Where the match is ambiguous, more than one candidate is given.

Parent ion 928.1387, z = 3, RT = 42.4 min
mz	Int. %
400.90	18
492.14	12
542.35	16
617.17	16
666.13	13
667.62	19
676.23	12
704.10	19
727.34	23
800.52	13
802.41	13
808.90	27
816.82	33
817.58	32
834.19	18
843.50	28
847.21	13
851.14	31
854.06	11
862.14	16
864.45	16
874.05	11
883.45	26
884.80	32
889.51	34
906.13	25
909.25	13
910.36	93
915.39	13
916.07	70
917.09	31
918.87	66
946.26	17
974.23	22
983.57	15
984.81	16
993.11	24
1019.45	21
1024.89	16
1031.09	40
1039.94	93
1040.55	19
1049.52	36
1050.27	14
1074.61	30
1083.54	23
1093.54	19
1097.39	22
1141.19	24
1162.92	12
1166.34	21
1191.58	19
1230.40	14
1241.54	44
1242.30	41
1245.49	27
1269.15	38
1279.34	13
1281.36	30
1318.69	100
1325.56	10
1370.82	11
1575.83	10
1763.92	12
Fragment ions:
| m/z | ion |
|---|---|
| 1019.45 | y9 |
| 993.11 | y17^2 |
| 1049.52 | y18^2 |
| 1191.58 | y21^2 |
| 808.90 | b15^2 |
| 1763.92 | b16 |
| 983.57 | b18^2 |
| 1039.94 | b19^2 |
| 1083.54 | b20^2 |
| 1269.15 | b23^2 |
| 1318.69 | b24^2 |
| 1370.82 | b13-H2O |
| 1031.09 | b19-H2O^2 |
| 1074.61 | b20-H2O^2 |
Assignment: DPSTGLNLFNSNKLDFTTLSNEQVK
Confidence: 0.99
Modified residues: none | Molecular formula: C121H192N32O43 | Theoretical neutral mass: 2781.3821 Da | Precursor mass error: +4.4 ppm | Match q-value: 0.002 | Taxon: Lactiplantibacillus plantarum | Order not shown by the fragments: D1-T4, G5-N7, F9-D15, N21-Q23

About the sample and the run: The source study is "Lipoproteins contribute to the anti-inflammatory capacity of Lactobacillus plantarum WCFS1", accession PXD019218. The material is from Lactiplantibacillus plantarum WCFS1. The sample: strain: WCFS1; material: culture supernatant proteins; medium: chemically defined medium; extract: TCA precipitation, SDS-PAGE gel slices; genotype: lgt deletion mutant; fraction: gel slice 2. The enzyme used for digestion was trypsin. The mass spectrometer used was LTQ Orbitrap, with CID as the fragmentation method. Low-resolution MS/MS; allow 0.5 m/z on fragment masses.